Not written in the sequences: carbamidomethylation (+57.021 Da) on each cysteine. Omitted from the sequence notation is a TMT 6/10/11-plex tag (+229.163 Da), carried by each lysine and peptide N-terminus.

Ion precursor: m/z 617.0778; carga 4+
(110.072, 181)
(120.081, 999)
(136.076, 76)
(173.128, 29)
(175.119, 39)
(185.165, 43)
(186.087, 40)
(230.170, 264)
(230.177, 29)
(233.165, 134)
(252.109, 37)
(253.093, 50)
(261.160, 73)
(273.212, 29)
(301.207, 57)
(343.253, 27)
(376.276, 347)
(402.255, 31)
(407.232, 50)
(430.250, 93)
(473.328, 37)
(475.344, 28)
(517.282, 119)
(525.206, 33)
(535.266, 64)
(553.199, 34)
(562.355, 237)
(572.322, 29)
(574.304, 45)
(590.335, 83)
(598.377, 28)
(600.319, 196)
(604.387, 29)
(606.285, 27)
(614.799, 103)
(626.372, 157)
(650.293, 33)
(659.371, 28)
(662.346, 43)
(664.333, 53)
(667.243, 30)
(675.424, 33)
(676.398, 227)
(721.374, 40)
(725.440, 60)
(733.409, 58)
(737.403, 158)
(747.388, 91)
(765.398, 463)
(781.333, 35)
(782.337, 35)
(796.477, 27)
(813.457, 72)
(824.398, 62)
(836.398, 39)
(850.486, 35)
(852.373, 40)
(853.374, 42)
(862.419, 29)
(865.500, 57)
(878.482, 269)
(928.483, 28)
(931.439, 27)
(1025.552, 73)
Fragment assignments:
376.276: y1
562.355: y2
676.398: y3
813.457: y4
407.232: y4(2+)
928.483: y5
614.799: y8(2+)
664.333: y9(2+)
301.207: b1
430.250: b2
517.282: b3
765.398: b5
878.482: b6
1025.552: b7
659.371: y3-17
606.285: y8-17(2+)
600.319: b4-18
747.388: b5-18
273.212: a1
402.255: a2
737.403: a5
850.486: a6
186.087: int(GQ)
233.165: int(FL-28)
252.109: int(HN)
253.093: int(DH)
261.160: int(FL)
110.072: imm H
120.081: imm F
230.170: intact tag
Candidate: AESTFLFLVGQDDHNWK - near certain, 99%
Mods: only the fixed ones | Bond coverage: 13 of 16 | Order not fixed by the main ion series: T4-F5, G10-D12

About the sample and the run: The sample material stems from Homo sapiens. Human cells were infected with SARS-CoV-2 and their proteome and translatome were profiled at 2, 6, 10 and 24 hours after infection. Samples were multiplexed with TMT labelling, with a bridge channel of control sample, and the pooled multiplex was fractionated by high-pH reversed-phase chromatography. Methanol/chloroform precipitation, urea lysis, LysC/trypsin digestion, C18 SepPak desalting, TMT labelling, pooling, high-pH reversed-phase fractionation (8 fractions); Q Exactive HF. Sample details: run type: fraction series; material: cells; fraction: 5. The protein sample was treated with trypsin for digestion. Acquisition details: instrument Q Exactive HF, fragmentation HCD.